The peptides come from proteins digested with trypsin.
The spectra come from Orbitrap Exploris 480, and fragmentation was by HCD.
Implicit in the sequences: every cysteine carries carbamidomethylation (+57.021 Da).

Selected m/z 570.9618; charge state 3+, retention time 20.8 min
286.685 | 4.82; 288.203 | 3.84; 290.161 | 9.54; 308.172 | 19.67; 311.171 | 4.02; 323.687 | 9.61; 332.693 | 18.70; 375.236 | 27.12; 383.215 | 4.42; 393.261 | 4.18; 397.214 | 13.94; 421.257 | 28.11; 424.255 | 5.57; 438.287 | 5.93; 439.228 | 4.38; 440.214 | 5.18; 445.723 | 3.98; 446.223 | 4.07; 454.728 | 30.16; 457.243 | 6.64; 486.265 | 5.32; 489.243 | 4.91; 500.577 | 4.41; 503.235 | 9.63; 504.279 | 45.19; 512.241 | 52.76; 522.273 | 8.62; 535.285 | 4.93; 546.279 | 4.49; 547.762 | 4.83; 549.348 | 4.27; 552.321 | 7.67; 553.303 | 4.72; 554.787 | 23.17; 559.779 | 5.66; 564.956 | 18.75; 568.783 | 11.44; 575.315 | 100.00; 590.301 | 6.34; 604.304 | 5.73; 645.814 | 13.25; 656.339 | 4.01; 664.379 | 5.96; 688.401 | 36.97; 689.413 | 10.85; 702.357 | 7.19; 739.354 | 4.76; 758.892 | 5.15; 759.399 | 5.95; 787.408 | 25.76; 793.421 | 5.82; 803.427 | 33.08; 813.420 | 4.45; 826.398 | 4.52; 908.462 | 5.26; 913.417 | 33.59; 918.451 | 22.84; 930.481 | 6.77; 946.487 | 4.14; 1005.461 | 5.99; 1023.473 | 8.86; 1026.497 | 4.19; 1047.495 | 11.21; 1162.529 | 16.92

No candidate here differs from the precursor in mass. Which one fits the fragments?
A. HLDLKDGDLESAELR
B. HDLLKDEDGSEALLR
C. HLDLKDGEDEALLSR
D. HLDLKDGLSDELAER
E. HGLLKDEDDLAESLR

Option: E; peptide: HGLLKDEDDLAESLR.

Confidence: 0.99
Ion assignments:
288.203 y2
290.161 b3-H2O
308.172 b3
323.687 b6-H2O²⁺
332.693 b6²⁺
375.236 y3
393.261 a4
397.214 b7²⁺
421.257 b4
445.723 b8-H2O²⁺
446.223 b8-H2O²⁺ iso1
454.728 b8²⁺
486.265 y4-H2O
503.235 b9-H2O²⁺
504.279 y4
512.241 b9²⁺
549.348 b5
559.779 b10-H2O²⁺
564.956 p-H2O³⁺
568.783 b10²⁺
575.315 y5
604.304 b11²⁺
645.814 y11²⁺
664.379 b6
688.401 y6
702.357 y12²⁺
758.892 y13²⁺
759.399 y13²⁺ iso1
787.408 y14²⁺
793.421 b7
803.427 y7
918.451 y8
1005.461 b9-H2O
1023.473 b9
1047.495 y9
1162.529 y10